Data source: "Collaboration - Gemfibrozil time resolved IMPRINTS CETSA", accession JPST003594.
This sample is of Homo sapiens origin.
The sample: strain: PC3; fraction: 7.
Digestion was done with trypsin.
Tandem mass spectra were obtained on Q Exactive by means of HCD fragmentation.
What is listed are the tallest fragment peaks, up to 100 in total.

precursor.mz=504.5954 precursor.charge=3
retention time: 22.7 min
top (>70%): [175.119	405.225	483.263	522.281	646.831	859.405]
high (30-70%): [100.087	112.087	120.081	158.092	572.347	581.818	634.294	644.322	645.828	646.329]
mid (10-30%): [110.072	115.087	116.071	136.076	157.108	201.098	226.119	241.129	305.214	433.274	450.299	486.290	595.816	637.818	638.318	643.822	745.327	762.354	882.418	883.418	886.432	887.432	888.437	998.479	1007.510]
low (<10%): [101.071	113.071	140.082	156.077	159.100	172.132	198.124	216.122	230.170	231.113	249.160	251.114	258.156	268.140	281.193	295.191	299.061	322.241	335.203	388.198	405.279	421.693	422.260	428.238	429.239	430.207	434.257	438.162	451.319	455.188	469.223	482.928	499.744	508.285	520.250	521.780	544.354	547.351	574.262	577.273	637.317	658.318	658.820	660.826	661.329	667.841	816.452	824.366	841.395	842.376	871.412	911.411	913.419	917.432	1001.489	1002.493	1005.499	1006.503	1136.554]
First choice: [TMTpro]-QRPQGGDFM[Oxidation]R
Estimated probability: 95%
PTMs: a TMTpro tag on the N-terminus and oxidation on M9
Formula: C57[13C]7H103N19[15N]2O19S
Monoisotopic mass: 1510.7635 Da
Intensity explained: 46%
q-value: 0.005
Residues whose order the peaks leave open: P3-D7
Interpreted peaks:
m/z 175.119: y1
m/z 469.223: y3
m/z 433.274: b1
m/z 295.191: b2++
m/z 522.281: b7++
m/z 595.816: b8++
m/z 157.108: y1-H2O
m/z 158.092: y1-NH3
m/z 258.156: y2-CH4SO
m/z 405.225: y3-CH4SO
m/z 520.250: y4-CH4SO
m/z 577.273: y5-CH4SO
m/z 634.294: y6-CH4SO
m/z 762.354: y7-CH4SO
m/z 859.405: y8-CH4SO
m/z 572.347: b2-NH3
m/z 335.203: b3-NH3++
m/z 660.826: b9-NH3++
m/z 405.279: a1
m/z 483.263: prec-CH4SO+++
m/z 455.188: internal-PQGGD
m/z 101.071: imm Q
m/z 112.087: imm R-NH3
m/z 120.081: imm F
m/z 305.214: tag ion
m/z 661.329: b9-NH3++ 13C